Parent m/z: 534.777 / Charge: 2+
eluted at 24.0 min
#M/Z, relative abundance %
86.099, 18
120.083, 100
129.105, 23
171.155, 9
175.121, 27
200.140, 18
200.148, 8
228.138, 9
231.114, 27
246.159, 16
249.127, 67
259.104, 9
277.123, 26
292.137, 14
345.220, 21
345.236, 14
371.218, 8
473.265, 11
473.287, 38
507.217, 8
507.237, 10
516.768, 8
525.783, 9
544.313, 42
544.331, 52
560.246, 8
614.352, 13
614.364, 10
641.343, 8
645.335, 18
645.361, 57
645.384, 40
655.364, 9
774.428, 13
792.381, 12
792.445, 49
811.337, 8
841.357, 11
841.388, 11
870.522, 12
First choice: EFFTAQVAR
Probability: 99%
Also possible: none close
Modifications: none
Calculated monoisotopic mass: 1067.5400 Da
Share of listed intensity explained: 59%
Cleavages seen: 7 of 8
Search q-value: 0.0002
Marked peaks:
175.121,y1 +R
246.159,y2 +A
345.220,y3 +V
473.287,y4 +Q
544.313,y5 +A
645.361,y6 +T
792.445,y7 +F
277.123,b2 +EF
774.428,y7-H2O
259.104,b2-H2O
507.217,b4-H2O
249.127,a2
525.783,precursor-H2O²⁺
200.140,int(QV-CO)
228.138,int(QV)
120.083,imm F

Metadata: Species: Streptomyces globisporus. Experimental condition: material: mycelium; setting: rhizosphere isolate of wild medicinal plants; medium: ISP-4 broth; time: 3 days growth; extract: intracellular proteins, tryptic digest. The protease used was trypsin. Acquired on TripleTOF 5600.